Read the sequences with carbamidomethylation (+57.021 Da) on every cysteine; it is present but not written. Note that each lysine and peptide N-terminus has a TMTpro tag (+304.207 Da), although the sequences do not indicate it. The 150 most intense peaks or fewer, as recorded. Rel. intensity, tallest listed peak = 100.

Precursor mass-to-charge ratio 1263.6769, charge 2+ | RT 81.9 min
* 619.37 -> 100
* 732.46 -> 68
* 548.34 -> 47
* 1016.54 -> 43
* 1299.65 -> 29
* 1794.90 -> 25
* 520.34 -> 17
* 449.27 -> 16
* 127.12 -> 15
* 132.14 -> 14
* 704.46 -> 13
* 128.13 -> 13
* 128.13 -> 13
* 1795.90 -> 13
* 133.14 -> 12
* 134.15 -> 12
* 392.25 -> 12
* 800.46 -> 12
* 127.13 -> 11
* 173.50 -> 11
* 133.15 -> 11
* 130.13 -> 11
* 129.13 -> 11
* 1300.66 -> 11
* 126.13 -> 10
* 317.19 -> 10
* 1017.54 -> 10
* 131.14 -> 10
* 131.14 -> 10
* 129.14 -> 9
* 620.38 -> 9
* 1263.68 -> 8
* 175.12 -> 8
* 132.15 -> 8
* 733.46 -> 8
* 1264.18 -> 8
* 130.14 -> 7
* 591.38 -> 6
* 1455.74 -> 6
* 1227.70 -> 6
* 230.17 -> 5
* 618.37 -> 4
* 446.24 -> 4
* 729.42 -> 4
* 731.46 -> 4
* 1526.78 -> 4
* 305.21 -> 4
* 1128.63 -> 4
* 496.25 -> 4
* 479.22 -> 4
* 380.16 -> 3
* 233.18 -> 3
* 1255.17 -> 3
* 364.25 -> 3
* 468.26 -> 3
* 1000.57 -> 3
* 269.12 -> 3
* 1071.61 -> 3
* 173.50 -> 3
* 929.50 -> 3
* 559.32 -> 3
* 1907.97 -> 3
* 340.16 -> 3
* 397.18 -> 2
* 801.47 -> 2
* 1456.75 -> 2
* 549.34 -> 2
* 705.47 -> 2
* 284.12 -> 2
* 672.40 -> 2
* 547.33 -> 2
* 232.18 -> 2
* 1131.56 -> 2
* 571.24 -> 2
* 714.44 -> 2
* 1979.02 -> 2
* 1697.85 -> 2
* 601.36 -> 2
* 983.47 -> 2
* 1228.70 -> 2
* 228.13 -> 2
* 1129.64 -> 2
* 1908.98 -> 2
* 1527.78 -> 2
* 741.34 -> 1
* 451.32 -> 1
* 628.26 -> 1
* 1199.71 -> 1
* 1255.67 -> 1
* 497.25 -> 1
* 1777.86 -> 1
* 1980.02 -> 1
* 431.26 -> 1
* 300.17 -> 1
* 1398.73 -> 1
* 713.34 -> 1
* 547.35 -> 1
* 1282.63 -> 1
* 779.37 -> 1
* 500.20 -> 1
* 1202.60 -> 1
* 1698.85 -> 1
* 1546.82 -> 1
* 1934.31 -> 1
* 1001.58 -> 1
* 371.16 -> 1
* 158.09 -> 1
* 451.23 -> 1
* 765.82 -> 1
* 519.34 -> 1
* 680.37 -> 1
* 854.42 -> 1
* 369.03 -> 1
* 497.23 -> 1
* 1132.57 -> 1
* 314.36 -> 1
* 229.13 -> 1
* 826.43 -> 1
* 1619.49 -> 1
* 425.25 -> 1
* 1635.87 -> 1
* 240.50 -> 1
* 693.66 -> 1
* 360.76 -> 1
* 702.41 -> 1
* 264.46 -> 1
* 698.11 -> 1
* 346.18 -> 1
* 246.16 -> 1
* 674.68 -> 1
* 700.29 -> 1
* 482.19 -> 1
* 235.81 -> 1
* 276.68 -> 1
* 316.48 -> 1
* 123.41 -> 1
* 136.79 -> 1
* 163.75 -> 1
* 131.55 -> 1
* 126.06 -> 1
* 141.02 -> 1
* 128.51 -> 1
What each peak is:
- 175.12: y1 +R
- 246.16: y2 +A
- 317.19: y3 +A
- 446.24: y4 +E
- 559.32: y5 +L
- 672.40: y6 +L
- 729.42: y7 +G
- 800.46: y8 +A
- 929.50: y9 +E
- 1016.54: y10 +S
- 1131.56: y11 +D
- 1202.60: y12 +A
- 1299.65: y13 +P
- 1398.73: y14 +V
- 1455.74: y15 +G
- 1526.78: y16 +A
- 1697.85: y18 +GN
- 1794.90: y19 +P
- 1907.97: y20 +L
- 1979.02: y21 +A
- 392.25: b1 +S
- 449.27: b2 +G
- 548.34: b3 +V
- 619.37: b4 +A
- 732.46: b5 +L
- 1000.57: b8 +PGN
- 1071.61: b9 +A
- 1128.63: b10 +G
- 1227.70: b11 +V
- 158.09: y1-NH3
- 229.13: y2-NH3
- 300.17: y3-NH3
- 1282.63: y13-NH3
- 1777.86: y19-NH3
- 431.26: b2-H2O
- 601.36: b4-H2O
- 714.44: b5-H2O
- 364.25: a1
- 520.34: a3
- 591.38: a4
- 704.46: a5
- 1199.71: a11
- 1255.17: parent-NH3^2
- 1263.68: parent^2
- 228.13: int(GVA)
- 269.12: int(PGN)
- 284.12: int(PAD)
- 340.16: int(PGNA)
- 371.16: int(PADS)
- 397.18: int(PGNAG)
- 496.25: int(PGNAGV)
- 500.20: int(PADSE)
- 571.24: int(PADSEA)
- 305.21: whole tag
- 126.13: reporter
- 127.12: reporter
- 127.13: reporter
- 128.13: reporter
- 128.13: reporter
- 129.13: reporter
- 129.14: reporter
- 130.13: reporter
- 130.14: reporter
- 131.14: reporter
- 131.14: reporter
- 132.14: reporter
- 132.15: reporter
- 133.14: reporter
- 133.15: reporter
- 134.15: reporter
- 497.25: int(PGNAGV) iso1
- 549.34: b3 iso1
- 620.38: b4 iso1
- 705.47: a5 iso1
- 733.46: b5 iso1
- 801.47: y8 iso1
- 1001.58: b8 iso1
- 1017.54: y10 iso1
- 1129.64: b10 iso1
- 1132.57: y11 iso1
- 1228.70: b11 iso1
- 1255.67: parent-NH3^2 iso1
- 1264.18: parent^2 iso1
- 1300.66: y13 iso1
- 1456.75: y15 iso1
- 1527.78: y16 iso1
- 1698.85: y18 iso1
- 1795.90: y19 iso1
- 1908.98: y20 iso1
- 1980.02: y21 iso1
ID: SGVALPGNAGVPADSEAGLLEAAR
Certainty: 99%
Error: -0.7 ppm; Bond coverage: 22 of 23; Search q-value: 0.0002; From protein: Inactive phospholipase C-like protein 1 (Plcl1, Q62688); Protein's organism: Rattus norvegicus; Neutral mass: 2525.339 Da; Residues whose order the peaks leave open: G7-N8

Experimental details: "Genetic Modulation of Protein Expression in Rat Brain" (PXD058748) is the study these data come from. The sample was obtained from Rattus norvegicus. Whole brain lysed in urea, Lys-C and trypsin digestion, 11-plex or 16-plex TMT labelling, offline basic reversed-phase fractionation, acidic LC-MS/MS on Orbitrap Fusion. Enzymatic digestion was performed using trypsin. Fragmentation was carried out by HCD, with Orbitrap Fusion as the instrument.